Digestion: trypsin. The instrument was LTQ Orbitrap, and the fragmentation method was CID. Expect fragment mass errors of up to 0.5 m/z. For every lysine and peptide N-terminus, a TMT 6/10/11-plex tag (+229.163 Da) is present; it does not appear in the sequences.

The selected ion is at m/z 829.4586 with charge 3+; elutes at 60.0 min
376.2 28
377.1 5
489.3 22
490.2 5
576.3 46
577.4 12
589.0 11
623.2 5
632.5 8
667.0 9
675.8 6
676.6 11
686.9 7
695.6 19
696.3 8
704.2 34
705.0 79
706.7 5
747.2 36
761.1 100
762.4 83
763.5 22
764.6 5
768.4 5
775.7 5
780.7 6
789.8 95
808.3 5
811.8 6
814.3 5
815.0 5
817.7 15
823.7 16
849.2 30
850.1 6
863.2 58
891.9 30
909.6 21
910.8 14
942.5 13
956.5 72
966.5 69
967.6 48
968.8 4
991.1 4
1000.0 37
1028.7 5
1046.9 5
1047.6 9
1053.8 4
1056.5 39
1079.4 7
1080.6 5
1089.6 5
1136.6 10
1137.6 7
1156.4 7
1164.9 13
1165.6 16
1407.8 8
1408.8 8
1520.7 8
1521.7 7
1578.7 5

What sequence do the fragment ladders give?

Precursor neutral mass is 2485.354 Da (m/z 829.4586, charge state 3+).

y-ion ladder, read starting at the C-terminus, from H2O plus a proton (19.018):
y1 376.2: +357.2 = K(+229.16)
y2 489.3: +113.1 = L/I
y3 576.3: +87.0 = S
y(n) 762.4: +186.1 = tentatively W, or A + D, or E + G, or S + V, order unknown
y(n) 909.6: +147.2 = F
y(n) 966.5: +56.9 = G
y(n) 1079.4: +112.9 = L/I
y(n) 1136.6: +57.2 = G
Subtract the last y ion from the whole peptide (MH+): 1349.8 = an unread stretch

With a proton (1.007) as the starting point, the b ladder from the N-terminus reads:
b(n) 768.4: +767.4 = an unread stretch
b(n) 942.5: +174.1 = tentatively A + C, or S + S, order unknown
b(n) 1089.6: +147.1 = F
b(n) 1407.8: +318.2 = an unread stretch
b(n) 1520.7: +112.9 = L/I

Given the precursor mass, the b ion at 1089.6 and the y ion at 1136.6 break bonds that are 261.2 apart: tentatively F + N, or M(+15.99) + N, order unknown

That gives [767.4 Da][174.1 Da]F[261.2 Da]GLGF[186.1 Da]SLK; these steps do not settle the rest. Any L could be I.

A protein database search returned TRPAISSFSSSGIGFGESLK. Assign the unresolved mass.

The gap of 767.4 is [TMT6plex]-TRPAI, calculated 767.486.
The gap of 174.1 is SS, calculated 174.064.
The gap of 261.2 is SSS, calculated 261.096.
The gap of 186.1 is GE, calculated 186.064.
The peptide's calculated mass is 2485.358 Da.

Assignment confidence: secure
Peak annotations: 376.2 y1, 377.1 y1 isotope, 489.3 y2, 490.2 y2 isotope, 576.3 y3, 577.4 y3 isotope, 589.0 b9^2+, 632.5 b10^2+, 667.0 b11-18^2+, 675.8 b11^2+, 695.6 b12-18^2+, 704.2 b12^2+, 761.1 b13^2+, 762.4 y5, 763.5 y5 isotope, 768.4 b5, 789.8 b14^2+, 823.7 p-18^3+, 863.2 b15^2+, 891.9 b16^2+, 909.6 y6, 942.5 b7, 966.5 y7, 967.6 y7 isotope, 1000.0 b18^2+, 1056.5 b19^2+, 1079.4 y8, 1089.6 b8, 1136.6 y9, 1137.6 y9 isotope, 1407.8 b12, 1408.8 b12 isotope, 1520.7 b13, 1521.7 b13 isotope